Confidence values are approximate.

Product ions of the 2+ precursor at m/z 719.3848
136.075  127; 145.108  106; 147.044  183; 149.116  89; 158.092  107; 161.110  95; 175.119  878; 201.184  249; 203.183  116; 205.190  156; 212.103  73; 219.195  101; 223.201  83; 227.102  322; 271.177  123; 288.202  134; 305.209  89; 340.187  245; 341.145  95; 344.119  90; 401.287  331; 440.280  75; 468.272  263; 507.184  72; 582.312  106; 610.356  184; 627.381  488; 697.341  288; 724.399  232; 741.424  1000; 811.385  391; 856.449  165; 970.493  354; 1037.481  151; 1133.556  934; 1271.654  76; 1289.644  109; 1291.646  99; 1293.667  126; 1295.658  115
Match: [iTRAQ8plex]-YNDNPELLR
Probability: 0.99
Mass error: -1.1 ppm
Cleavages seen: 7 of 8
From protein: 60S ribosomal protein L7a (PHATRDRAFT_23079, B7GA10)
Observed mass: 1436.755 Da
Order not fixed by the main ion series: P5-E6
Interpreted peaks: [(741.42, "y6"), (175.12, "y1"), (627.38, "y5"), (811.39, "b4"), (970.49, "y8"), (401.29, "y3"), (227.10, "internal PE"), (697.34, "b3"), (468.27, "b1"), (340.19, "internal PEL"), (724.40, "y6-NH3"), (610.36, "y5-NH3"), (856.45, "y7"), (1037.48, "b6"), (288.20, "y2"), (136.08, "immonium Y"), (271.18, "y2-NH3"), (158.09, "y1-NH3"), (582.31, "b2"), (341.15, "internal NPE"), (344.12, "internal NDN"), (305.21, "cleaved tag"), (440.28, "a1"), (212.10, "internal NP")]

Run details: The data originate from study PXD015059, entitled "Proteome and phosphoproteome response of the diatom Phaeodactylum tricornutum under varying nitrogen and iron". Sample from Phaeodactylum tricornutum. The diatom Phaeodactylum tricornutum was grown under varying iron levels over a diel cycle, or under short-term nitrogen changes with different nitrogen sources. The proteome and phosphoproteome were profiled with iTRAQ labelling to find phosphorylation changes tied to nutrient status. Sample details: material: cells. Digested with trypsin. Instrument: LTQ Orbitrap Velos.